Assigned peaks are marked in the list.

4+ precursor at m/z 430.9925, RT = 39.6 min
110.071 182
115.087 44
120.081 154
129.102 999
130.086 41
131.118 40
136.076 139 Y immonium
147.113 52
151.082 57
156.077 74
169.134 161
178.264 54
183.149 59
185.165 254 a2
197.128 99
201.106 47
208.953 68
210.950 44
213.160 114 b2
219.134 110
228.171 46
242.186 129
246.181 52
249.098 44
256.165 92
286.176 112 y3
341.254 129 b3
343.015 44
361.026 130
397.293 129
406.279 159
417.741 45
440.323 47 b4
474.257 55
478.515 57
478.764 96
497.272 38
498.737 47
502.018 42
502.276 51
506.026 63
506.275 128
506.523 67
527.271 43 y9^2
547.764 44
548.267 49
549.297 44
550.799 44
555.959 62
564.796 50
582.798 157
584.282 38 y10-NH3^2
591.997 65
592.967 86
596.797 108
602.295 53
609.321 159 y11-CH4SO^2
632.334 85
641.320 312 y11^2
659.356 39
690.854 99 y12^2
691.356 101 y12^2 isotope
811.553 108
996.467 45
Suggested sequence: VIKVPMM(+15.99)NSKKYPVA
How sure: 80%
Close rivals: VIKVPM(+15.99)MNSKKYPVA [10%]
Protein: Plasma protease C1 inhibitor (SERPING1, P05155)
Organism: Homo sapiens
Observed mass: 1719.941 Da

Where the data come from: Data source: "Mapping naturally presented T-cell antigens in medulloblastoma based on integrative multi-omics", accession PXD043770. The specimen is from Homo sapiens. Recorded for this sample: material: brain tumor tissue; clinical group: medulloblastoma; extract: HLA class II immunoprecipitation (Tü39 and L243). Digestion: none; peptides measured without protease treatment. Acquisition details: instrument Orbitrap Fusion Lumos, fragmentation HCD.